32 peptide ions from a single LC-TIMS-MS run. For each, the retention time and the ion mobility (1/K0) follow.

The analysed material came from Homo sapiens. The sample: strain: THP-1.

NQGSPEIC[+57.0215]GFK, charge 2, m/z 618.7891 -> 1/K0 0.908, RT 29.6 min
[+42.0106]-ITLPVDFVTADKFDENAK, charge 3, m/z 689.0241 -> 1/K0 0.993, RT 84.5 min
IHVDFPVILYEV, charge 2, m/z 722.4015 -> 1/K0 1.006, RT 89.6 min
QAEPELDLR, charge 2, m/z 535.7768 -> 1/K0 0.851, RT 34.7 min
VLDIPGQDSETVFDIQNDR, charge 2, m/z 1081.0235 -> 1/K0 1.195, RT 76.5 min
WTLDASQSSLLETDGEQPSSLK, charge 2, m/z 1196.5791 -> 1/K0 1.257, RT 73.3 min
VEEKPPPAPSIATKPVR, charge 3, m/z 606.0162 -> 1/K0 0.959, RT 25.6 min
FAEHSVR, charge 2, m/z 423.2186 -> 1/K0 0.788, RT 6.2 min
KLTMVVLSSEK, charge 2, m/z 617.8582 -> 1/K0 0.937, RT 35.0 min
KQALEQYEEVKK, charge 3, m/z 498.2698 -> 1/K0 0.774, RT 11.9 min
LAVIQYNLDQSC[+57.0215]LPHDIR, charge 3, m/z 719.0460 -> 1/K0 0.941, RT 69.4 min
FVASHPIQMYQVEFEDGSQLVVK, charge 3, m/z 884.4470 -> 1/K0 1.022, RT 76.2 min
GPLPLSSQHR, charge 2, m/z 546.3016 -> 1/K0 0.876, RT 14.0 min
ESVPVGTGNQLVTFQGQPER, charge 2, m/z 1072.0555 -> 1/K0 1.226, RT 64.4 min
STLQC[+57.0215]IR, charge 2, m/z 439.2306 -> 1/K0 0.771, RT 13.4 min
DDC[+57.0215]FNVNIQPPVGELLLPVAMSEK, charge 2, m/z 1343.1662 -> 1/K0 1.352, RT 92.4 min
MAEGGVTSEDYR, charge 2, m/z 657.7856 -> 1/K0 0.942, RT 18.8 min
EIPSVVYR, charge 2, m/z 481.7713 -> 1/K0 0.855, RT 36.6 min
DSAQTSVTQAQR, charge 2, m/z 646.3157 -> 1/K0 0.919, RT 8.5 min
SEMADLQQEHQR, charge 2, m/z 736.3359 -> 1/K0 1.006, RT 12.7 min
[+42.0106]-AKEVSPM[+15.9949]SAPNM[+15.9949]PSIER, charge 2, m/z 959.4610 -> 1/K0 1.126, RT 24.6 min
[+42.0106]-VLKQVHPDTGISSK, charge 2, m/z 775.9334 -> 1/K0 1.046, RT 25.1 min
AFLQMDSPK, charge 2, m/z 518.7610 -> 1/K0 0.880, RT 40.2 min
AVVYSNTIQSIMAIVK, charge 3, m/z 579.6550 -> 1/K0 0.833, RT 88.1 min
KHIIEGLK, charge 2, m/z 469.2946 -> 1/K0 0.809, RT 8.1 min
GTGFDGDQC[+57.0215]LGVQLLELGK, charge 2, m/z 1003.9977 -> 1/K0 1.131, RT 84.7 min
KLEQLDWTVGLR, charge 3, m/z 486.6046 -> 1/K0 0.773, RT 65.2 min
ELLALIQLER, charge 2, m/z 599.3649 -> 1/K0 0.921, RT 80.2 min
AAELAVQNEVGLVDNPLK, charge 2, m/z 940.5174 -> 1/K0 1.144, RT 72.8 min
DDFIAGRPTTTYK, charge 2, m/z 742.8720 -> 1/K0 1.000, RT 31.3 min
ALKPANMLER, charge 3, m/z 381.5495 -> 1/K0 0.731, RT 24.4 min
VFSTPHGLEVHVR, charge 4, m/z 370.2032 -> 1/K0 0.741, RT 37.0 min